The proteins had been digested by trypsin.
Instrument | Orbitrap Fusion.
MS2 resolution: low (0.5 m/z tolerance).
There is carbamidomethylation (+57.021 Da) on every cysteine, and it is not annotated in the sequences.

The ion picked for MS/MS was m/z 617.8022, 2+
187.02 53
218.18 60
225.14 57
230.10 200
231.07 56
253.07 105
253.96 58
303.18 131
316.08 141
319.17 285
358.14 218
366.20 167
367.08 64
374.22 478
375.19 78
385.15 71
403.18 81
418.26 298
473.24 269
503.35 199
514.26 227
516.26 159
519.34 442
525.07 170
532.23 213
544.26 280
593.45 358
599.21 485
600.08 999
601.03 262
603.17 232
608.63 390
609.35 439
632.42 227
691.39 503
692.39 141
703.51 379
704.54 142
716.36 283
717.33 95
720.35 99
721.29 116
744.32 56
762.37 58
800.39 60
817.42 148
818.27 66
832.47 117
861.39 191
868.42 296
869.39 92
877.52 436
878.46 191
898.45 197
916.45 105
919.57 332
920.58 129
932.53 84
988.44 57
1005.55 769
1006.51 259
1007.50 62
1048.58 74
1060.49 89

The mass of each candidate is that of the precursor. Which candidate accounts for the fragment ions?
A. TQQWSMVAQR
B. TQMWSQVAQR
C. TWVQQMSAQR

Choice A, TQQWSMVAQR. b and y ions matched to peaks: 14 for A, 11 for B and 6 for C.

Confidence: 99%
Peak labels:
- 230.10: b2
- 303.18: y2
- 358.14: b3
- 374.22: y3
- 375.19: y3 iso1
- 473.24: y4
- 503.35: y8++
- 516.26: a4
- 544.26: b4
- 608.63: prec-H2O++
- 691.39: y6
- 692.39: y6 iso1
- 744.32: b6-H2O
- 762.37: b6
- 861.39: b7
- 877.52: y7
- 878.46: y7 iso1
- 932.53: b8
- 988.44: y8-NH3
- 1005.55: y8
- 1006.51: y8 iso1
- 1060.49: b9